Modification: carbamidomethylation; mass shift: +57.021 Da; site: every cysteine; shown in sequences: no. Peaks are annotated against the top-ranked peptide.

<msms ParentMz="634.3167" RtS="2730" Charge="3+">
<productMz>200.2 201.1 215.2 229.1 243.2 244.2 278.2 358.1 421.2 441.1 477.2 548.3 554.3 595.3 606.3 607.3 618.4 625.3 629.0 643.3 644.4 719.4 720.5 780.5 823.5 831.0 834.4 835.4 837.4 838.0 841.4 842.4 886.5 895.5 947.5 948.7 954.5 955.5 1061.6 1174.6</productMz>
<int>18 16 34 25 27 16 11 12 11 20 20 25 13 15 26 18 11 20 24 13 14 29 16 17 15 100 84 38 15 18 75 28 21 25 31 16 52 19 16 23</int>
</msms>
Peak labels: 278.2: y2; 421.2: b8++; 441.1: b4; 477.2: y4; 554.3: b5; 606.3: y5; 625.3: b6; 719.4: y6; 720.5: y6 isotope; 834.4: y7; 835.4: y7 isotope; 841.4: b8; 842.4: b8 isotope; 947.5: y8; 948.7: y8 isotope; 954.5: b9; 955.5: b9 isotope
Top hit: STHDIATDIIDLEAQMK (0.99)
Modifications: none
Monoisotopic mass: 1899.9248 Da
Precursor error: +1.8 ppm
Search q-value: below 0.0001
From protein: UvrABC system protein B (uvrB, A9A4M3)
Residues: 602-618
Organism: Nitrosopumilus maritimus
Precursor neutral mass: 1899.928 Da
Residues the ladder does not order: S1-D4, T7-D8, A14-Q15, M16-K17

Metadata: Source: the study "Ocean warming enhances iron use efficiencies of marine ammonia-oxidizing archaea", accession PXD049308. Sample origin: Nitrosopumilus maritimus SCM1. Proteins were digested with trypsin. The spectra were recorded on Orbitrap Fusion. Fragment tolerance: 0.5 m/z.